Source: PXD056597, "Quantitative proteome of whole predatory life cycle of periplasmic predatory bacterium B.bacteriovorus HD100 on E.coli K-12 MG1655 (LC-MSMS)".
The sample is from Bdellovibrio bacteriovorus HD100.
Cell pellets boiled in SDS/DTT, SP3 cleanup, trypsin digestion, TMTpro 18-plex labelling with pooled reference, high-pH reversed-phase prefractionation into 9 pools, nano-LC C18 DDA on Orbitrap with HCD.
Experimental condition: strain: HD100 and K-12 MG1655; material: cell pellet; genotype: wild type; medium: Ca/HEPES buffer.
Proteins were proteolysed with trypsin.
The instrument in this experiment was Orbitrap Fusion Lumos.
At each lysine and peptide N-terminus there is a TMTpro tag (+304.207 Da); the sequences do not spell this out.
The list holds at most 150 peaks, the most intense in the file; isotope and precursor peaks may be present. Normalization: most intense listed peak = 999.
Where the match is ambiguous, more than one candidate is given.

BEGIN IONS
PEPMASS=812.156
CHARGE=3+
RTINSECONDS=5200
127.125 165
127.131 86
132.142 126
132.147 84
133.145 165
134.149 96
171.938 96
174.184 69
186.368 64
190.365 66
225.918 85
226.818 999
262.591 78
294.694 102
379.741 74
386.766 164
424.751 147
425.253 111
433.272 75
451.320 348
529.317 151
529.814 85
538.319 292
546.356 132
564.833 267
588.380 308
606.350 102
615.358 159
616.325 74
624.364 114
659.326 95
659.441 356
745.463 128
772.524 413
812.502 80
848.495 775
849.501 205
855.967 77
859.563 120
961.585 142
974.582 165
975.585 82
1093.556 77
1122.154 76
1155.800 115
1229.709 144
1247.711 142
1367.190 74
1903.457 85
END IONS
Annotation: 451.320 y1; 588.380 y2; 294.694 y2++; 848.495 y4; 424.751 y4++; 961.585 y5; 433.272 b1; 546.356 b2; 659.441 b3; 772.524 b4; 859.563 b5; 974.582 b6; 1247.711 b9; 529.317 y6-NH3++; 1229.709 b9-H2O; 127.125 reporter ion; 127.131 reporter ion; 132.142 reporter ion; 132.147 reporter ion; 133.145 reporter ion; 134.149 reporter ion; 425.253 y4++ isotope; 529.814 y6-NH3++ isotope; 849.501 y4 isotope; 975.585 b6 isotope
Best hit: QLLISDTATLILPYHK - 0.65; else QLLISDTATIILPYHK - 0.35